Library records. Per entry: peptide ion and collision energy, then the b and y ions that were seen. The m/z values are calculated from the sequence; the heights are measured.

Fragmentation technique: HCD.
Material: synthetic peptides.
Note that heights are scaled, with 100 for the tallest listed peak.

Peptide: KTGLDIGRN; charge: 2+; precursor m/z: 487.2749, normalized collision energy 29
133.0608	7	y1+
230.1499	13	b2+
346.1833	10	y3+
400.2554	7	b4+
459.2674	36	y4+
515.2824	17	b5+
574.2944	21	y5+
628.3665	3	b6+
687.3784	6	y6+
744.3999	72	y7+
845.4476	100	y8+

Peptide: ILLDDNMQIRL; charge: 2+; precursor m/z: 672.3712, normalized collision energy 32
132.1019	2	y1+
227.1754	49	b2+
288.2030	12	y2+
340.2595	2	b3+
401.2871	8	y3+
455.2864	1	b4+
529.3456	11	y4+
559.2872	3	y9++
570.3134	1	b5+
660.3862	8	y5+
774.4291	19	y6+
889.4560	30	y7+
1004.4830	79	y8+
1117.5670	100	y9+
1230.6511	16	y10+

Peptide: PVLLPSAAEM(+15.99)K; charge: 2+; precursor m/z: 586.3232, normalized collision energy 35
147.1128	19	y1+
197.1284	100	b2+
294.1482	12	y2+
310.2125	99	b3+
375.1786	5	y7++
423.1908	6	y3+
423.2966	10	b4+
494.2279	7	y4+
565.2650	6	y5+
652.2971	6	y6+
749.3498	68	y7+
862.4339	13	y8+
975.5179	15	y9+
1074.5863	4	y10+

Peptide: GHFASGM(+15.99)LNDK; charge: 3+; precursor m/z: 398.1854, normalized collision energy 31
147.1128	33	y1+
195.0876	100	b2+
262.1397	48	y2+
279.1270	1	b6++
342.1561	45	b3+
347.1654	1	y6++
376.1827	59	y3+
413.1932	17	b4+
426.2000	2	y8++
466.2082	1	b9++
489.2667	63	y4+
500.2252	6	b5+
557.2466	57	b6+
636.3021	3	y5+
693.3236	3	y6+
704.2820	6	b7+

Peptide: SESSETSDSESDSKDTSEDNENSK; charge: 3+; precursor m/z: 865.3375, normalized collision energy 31
217.0819	100	b2+
234.1448	16	y2+
304.1139	33	b3+
348.1878	21	y3+
591.2733	26	y5+
778.3214	18	y14++
886.3586	23	y16++
922.3748	20	y8+
943.8721	17	y17++
987.3881	61	y18++
1037.9120	54	y19++
1102.4332	34	y20++
1138.4495	24	y10+
1189.4653	47	y22++
1353.5764	19	y12+

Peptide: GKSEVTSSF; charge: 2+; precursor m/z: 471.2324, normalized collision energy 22
166.0863	100	y1+
186.1237	14	b2+
253.1183	84	y2+
273.1557	2	b3+
301.6609	3	b6++
340.1503	22	y3+
388.6929	2	b8++
402.1983	12	b4+
441.1980	39	y4+
501.2667	54	b5+
540.2664	9	y5+
602.3144	31	b6+
689.3464	49	b7+
756.3410	5	y7+
776.3785	75	b8+

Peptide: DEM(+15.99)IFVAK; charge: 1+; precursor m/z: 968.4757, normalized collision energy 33
147.1128	6	y1+
218.1499	16	y2+
245.0768	9	b2+
317.2183	18	y3+
392.1122	100	b3+
464.2867	29	y4+
505.1963	48	b4+
577.3708	7	y5+
652.2647	22	b5+
724.4062	2	y6+
751.3331	6	b6+
822.3702	1	b7+
853.4488	1	y7+

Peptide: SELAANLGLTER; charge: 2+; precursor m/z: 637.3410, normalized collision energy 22
175.1190	6	y1+
217.0819	70	b2+
304.1616	8	y2+
330.1660	67	b3+
401.2031	41	b4+
401.7245	1	y7++
405.2092	26	y3+
437.2431	2	y8++
472.2402	23	b5+
472.7616	3	y9++
518.2933	15	y4+
529.3036	65	y10++
575.3148	100	y5+
586.2831	11	b6+
593.8250	2	y11++
688.3988	30	y6+
699.3672	23	b7+
756.3887	3	b8+
802.4418	59	y7+
869.4727	4	b9+
873.4789	71	y8+
944.5160	63	y9+
970.5204	1	b10+
1057.6000	23	y10+
1099.5630	1	b11+

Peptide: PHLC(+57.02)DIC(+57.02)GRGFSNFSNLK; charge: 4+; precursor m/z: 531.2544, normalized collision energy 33
147.1128	44	y1+
235.1190	95	b2+
260.1969	23	y2+
304.6738	4	y5++
312.1339	23	b5++
348.2030	18	b3+
368.6760	3	b6++
374.2398	15	y3+
461.2718	67	y4+
508.2337	14	b4+
608.3402	27	y5+
613.8174	29	y11++
623.2606	100	b5+
657.2975	12	b11++
693.8328	74	y12++
700.8135	5	b12++
722.3832	11	y6+
736.3447	14	b6+
750.3748	5	y13++
757.8350	18	b13++

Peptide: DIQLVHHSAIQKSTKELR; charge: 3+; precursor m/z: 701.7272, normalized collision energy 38
175.1190	100	y1+
229.1183	38	b2+
288.2030	44	y2+
357.1768	55	b3+
417.2456	7	y3+
465.7432	6	b8++
470.2609	15	b4+
495.2906	4	y8++
501.2618	6	b9++
545.3406	10	y4+
569.3293	5	b5+
630.8671	5	y11++
646.3882	20	y5+
699.3966	36	y12++
706.3882	8	b6+
733.4203	64	y6+
767.9261	21	y13++
817.4603	6	y14++
843.4471	10	b7+
861.5153	32	y7+
874.0023	4	y15++
930.4792	9	b8+
989.5738	24	y8+
1001.5163	8	b9+
1102.6578	7	y9+
1173.6949	12	y10+
1242.6589	6	b11+
1260.7271	22	y11+
1397.7859	5	y12+

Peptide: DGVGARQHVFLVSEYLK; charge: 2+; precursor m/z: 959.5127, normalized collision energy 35
147.1128	34	y1+
173.0557	1	b2+
260.1969	35	y2+
272.1241	3	b3+
329.1456	2	b4+
411.2043	33	b8++
423.2602	32	y3+
460.7385	61	b9++
534.2727	100	b10++
552.3028	11	y4+
556.2838	7	b6+
590.8147	90	b11++
617.8452	3	y10++
639.3348	26	y5+
640.3489	51	b12++
681.8745	5	y11++
683.8649	16	b13++
738.4033	7	y6+
748.3862	24	b14++
821.4012	23	b8+
829.9179	15	b15++
851.4873	6	y7+
901.9992	17	y16++
920.4697	21	b9+
998.5557	7	y8+
1067.5381	11	b10+
1180.6222	9	b11+
1234.6830	2	y10+
1279.6906	9	b12+
1362.7416	2	y11+
1495.7653	6	b14+

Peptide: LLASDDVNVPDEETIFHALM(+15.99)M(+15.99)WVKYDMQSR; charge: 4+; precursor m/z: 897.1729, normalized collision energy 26
175.1190	5	y1+
227.1754	80	b2+
298.2125	26	b3+
385.2445	5	b4+
500.2715	6	b5+
615.2985	10	b6+
714.3668	8	b7+
730.3495	3	y17+++
773.3637	2	y18+++
810.3726	5	y12++
887.0712	100	y21+++
920.0940	19	y22+++
927.4782	12	b9+
958.1083	31	y23+++
987.9548	6	y15++
991.1311	10	y24+++
1029.4734	7	y25+++
1067.8157	7	y26+++
1096.8264	19	y27+++
1120.5054	36	y28+++
1330.1031	61	y21++
1330.1245	61	b23++
1379.6373	5	y22++
1436.6588	9	y23++